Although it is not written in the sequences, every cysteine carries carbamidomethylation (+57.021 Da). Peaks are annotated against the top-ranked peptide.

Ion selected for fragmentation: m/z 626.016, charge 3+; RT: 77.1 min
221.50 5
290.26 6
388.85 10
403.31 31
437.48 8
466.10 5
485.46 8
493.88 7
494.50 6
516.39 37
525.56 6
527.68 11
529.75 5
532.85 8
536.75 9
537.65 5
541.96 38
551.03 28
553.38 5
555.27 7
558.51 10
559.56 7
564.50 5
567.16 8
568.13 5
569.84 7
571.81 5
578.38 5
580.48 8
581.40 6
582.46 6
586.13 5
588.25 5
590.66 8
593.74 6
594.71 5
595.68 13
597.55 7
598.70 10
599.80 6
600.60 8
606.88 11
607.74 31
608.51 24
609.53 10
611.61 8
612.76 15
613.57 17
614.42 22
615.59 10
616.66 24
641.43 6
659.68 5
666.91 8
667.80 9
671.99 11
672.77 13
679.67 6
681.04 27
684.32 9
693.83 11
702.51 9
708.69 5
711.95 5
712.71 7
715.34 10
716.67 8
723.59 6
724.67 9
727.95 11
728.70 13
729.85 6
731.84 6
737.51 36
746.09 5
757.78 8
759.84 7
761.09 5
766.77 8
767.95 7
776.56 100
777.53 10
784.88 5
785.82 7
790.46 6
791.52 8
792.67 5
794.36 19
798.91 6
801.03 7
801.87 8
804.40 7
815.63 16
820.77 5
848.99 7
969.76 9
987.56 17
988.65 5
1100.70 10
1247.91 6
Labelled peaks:
290.26  y2 +DR
403.31  y3 +I
516.39  y4 +L
776.56  y6 +FL
388.85  y6(2+)
702.51  y12(2+)
987.56  b10
1100.70  b11 +I
551.03  b11(2+)
1247.91  b12 +F
681.04  b13(2+) +L
737.51  b14(2+) +L
794.36  b15(2+) +I
641.43  b7-18
541.96  b11-18(2+)
671.99  b13-18(2+)
728.70  b14-18(2+)
777.53  y6 M+1
988.65  b10 M+1
Proposed sequence: GSLSQSVLNTIFLLIDR (high)
Mods: none
Molecular formula: C84H142N22O26
Theoretical neutral mass: 1875.0466 Da
Share of listed intensity explained: 38%
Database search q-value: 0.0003
Organism: Bacillus subtilis
Neutral mass: 1875.026 Da
Specificity: one end was not made by the enzyme
Order not fixed by the main ion series: G1-Q5, S6-T10, D16-R17

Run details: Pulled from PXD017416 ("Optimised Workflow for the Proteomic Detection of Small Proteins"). The biological material was derived from Bacillus subtilis subsp. subtilis str. 168. Cells sonicated; optional small-protein enrichment on 8.5 nm pore styrene-divinylbenzene resin; TCEP/iodoacetamide; digestion with trypsin, Lys-C or Arg-C (RapiGest in main experiment); C18 tips; nanoLC C18 20 cm; top20 CID on Orbitrap Elite or top10 HCD on Q Exactive. Protein digestion was performed with trypsin. Note that fragmentation was by CID. MS2 resolution: low (0.5 m/z tolerance).